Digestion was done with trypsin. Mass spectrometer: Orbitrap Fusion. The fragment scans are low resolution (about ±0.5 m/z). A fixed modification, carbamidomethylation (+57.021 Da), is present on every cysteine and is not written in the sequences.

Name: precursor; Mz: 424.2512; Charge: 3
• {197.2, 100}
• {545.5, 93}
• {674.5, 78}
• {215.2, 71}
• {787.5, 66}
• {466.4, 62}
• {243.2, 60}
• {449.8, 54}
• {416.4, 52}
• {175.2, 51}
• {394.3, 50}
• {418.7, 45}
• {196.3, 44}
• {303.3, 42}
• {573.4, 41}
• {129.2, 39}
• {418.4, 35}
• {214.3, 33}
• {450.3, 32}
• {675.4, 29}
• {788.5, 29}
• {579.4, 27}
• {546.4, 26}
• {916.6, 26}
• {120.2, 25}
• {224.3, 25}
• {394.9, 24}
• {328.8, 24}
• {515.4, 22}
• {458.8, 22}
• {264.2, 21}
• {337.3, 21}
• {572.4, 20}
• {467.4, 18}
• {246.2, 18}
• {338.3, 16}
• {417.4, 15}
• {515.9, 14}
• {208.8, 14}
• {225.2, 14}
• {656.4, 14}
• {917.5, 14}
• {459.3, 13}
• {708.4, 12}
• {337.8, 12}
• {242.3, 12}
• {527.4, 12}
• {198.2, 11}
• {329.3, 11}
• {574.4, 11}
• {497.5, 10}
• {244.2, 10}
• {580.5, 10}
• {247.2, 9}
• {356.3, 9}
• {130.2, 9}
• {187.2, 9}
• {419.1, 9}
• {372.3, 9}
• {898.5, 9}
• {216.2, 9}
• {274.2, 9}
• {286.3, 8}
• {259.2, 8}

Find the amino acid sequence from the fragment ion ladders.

Taking the precursor at m/z 424.2512 with its charge of 3+, we get a neutral mass of 1269.732 Da.

In the y series, reading runs from the C-terminus and begins at water plus a proton (19.018):
y1 175.2: +156.2 = R
y2 303.3: +128.1 = K/Q
y3 416.4: +113.1 = L/I
y4 545.5: +129.1 = E
y5 674.5: +129.0 = E
y6 787.5: +113.0 = L/I
y7 916.6: +129.1 = E
From the last y ion to the intact peptide (MH+): 354.1 = unidentified residues

From these steps alone: [354.1]ELEEL(K/Q)R. Each L may be isoleucine.

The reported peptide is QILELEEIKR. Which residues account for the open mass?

354.1: QIL, 354.227 by calculation
Total: 1269.729 Da calculated, 1269.732 Da from the precursor.

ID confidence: confident
Annotation:
175.2: y(1)
303.3: y(2)
416.4: y(3)
208.8: y(3)^2
545.5: y(4)
674.5: y(5)
337.8: y(5)^2
787.5: y(6)
394.3: y(6)^2
916.6: y(7)
458.8: y(7)^2
515.4: y(8)^2
242.3: b(2)
286.3: y(2)-NH3
527.4: y(4)-H2O
224.3: b(2)-H2O
337.3: b(3)-H2O
466.4: b(4)-H2O
579.4: b(5)-H2O
214.3: a(2)
418.7: p-H2O^3
417.4: y(3) iso1
546.4: y(4) iso1
580.5: b(5)-H2O iso1
675.4: y(5) iso1
788.5: y(6) iso1
917.5: y(7) iso1